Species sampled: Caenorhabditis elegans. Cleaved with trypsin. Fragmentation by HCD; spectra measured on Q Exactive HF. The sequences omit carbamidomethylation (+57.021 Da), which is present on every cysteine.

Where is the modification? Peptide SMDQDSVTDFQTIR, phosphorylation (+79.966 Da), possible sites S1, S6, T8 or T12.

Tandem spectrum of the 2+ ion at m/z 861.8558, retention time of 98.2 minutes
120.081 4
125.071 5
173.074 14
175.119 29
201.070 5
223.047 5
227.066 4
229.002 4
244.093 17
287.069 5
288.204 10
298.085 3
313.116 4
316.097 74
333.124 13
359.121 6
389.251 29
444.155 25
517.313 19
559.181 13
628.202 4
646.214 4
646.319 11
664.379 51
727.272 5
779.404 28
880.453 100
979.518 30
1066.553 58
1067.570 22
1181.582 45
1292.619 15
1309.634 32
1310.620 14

The evidence from y9 at 1066.553, y10 at 1181.582 and y11 at 1309.634 fits S1 and not S6. Checked against y7 at 880.453, y9 at 1066.553 and y10 at 1181.582: S1 fits, no fit for T8. With the modification on S1 there is a fit to y5 at 664.379, y7 at 880.453 and y9 at 1066.553; with it on T12 there is not. S[Phospho]MDQDSVTDFQTIR, modified at S1.

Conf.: 0.99
Peak identities: 880.453 [y7], 316.097 [b3-H3PO4], 1066.553 [y9], 664.379 [y5], 1181.582 [y10], 1309.634 [y11], 979.518 [y8], 175.119 [y1], 389.251 [y3], 779.404 [y6], 444.155 [b4-H3PO4], 517.313 [y4], 244.093 [internal DQ], 1292.619 [y11-NH3], 559.181 [b5-H3PO4], 646.319 [y11-H2O++], 288.204 [y2], 359.121 [internal DQD], 201.070 [b2-H3PO4], 646.214 [b6-H3PO4], 120.081 [imm F]